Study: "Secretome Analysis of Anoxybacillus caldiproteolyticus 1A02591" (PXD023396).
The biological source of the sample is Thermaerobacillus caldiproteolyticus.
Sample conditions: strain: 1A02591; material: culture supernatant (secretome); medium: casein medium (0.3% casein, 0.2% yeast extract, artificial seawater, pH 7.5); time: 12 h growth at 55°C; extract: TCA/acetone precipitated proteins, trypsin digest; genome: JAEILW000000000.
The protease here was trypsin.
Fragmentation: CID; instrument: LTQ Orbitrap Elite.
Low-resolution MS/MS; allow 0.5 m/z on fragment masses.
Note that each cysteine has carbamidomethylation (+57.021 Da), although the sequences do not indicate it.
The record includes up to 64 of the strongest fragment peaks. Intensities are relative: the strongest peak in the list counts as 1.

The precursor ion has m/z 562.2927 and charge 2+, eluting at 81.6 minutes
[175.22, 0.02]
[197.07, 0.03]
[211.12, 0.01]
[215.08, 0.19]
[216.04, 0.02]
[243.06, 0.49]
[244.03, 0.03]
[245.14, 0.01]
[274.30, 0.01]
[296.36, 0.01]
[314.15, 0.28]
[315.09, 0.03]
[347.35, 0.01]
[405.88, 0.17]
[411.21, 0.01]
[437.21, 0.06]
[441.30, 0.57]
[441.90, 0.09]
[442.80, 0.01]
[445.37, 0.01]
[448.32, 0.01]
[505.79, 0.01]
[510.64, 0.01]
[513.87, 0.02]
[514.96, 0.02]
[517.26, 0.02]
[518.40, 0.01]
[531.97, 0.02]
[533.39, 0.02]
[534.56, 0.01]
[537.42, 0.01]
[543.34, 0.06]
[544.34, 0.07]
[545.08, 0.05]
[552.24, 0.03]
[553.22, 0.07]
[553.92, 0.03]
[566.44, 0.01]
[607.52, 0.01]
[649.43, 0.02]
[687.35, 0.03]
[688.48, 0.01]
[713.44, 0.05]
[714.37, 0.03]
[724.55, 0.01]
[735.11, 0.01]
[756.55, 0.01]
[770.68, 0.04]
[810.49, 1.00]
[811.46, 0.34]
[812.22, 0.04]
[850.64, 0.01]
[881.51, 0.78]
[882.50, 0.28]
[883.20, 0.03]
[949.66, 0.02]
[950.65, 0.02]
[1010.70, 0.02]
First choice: LEAPFEYVR
Confidence: 0.99
Modified residues: none
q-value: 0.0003
Protein: UDP-N-acetylglucosamine 1-carboxyvinyltransferase (murA, A0A7V9Z5M3)
Residues: 82-90
Taxon: Thermaerobacillus caldiproteolyticus
Stretches of unproven order: L1-E2, F5-E6, Y7-V8
Assignments:
m/z 810.49: y(6)
m/z 881.51: y(7)
m/z 441.30: y(7)^2
m/z 243.06: b(2)
m/z 811.46: y(6) M+1
m/z 314.15: b(3)
m/z 882.50: y(7) M+1
m/z 215.08: a(2)
m/z 405.88: y(6)^2
m/z 553.22: precursor-H2O^2
m/z 437.21: y(3)
m/z 713.44: y(5)
m/z 687.35: b(6)
m/z 714.37: y(5) M+1
m/z 949.66: b(8)
m/z 688.48: b(6) M+1